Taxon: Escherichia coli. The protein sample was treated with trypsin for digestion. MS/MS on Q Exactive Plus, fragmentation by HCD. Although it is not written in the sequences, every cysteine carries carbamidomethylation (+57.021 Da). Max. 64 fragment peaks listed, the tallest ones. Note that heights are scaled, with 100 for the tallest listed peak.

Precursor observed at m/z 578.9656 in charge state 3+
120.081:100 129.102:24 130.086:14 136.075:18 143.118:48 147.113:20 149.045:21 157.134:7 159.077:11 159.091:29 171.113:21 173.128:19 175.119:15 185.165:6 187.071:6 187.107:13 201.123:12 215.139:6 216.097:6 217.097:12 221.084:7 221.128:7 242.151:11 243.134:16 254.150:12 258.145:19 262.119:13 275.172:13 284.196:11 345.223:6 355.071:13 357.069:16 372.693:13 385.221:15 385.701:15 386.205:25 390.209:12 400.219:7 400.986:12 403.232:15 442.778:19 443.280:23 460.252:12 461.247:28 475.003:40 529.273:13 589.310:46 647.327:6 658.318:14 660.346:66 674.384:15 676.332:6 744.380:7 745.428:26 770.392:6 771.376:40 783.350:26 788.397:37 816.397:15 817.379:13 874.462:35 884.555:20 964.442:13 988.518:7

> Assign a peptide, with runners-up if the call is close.
FNTALEASLQAWQQK
Match confidence: very high, 99%

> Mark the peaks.
y1 147.11, y2 275.17, y3 403.23, y4 589.31, y5 660.35, y6 788.40, y8 988.52, b2 262.12, b6 676.33, y1-H2O 129.10, y1-NH3 130.09, y2-NH3 258.15, y3-H2O 385.22, y3-NH3 386.21, y6-NH3 771.38, b5-H2O 529.27, b6-H2O 658.32, b8-H2O 816.40, b8-NH3 817.38, AS internal 159.08, SL-CO internal 173.13, SL internal 201.12, LE-CO internal 215.14, NT internal 216.10, LQ internal 242.15, LE internal 243.13, NTAL internal 400.22, imm(F) 120.08, imm(W) 159.09
Another precursor seems to contribute: GLIEATLDAVR (2+), giving b2 171.11, y1 175.12, b3 284.20, y3 345.22, y4 460.25, y6 674.38, y8 874.46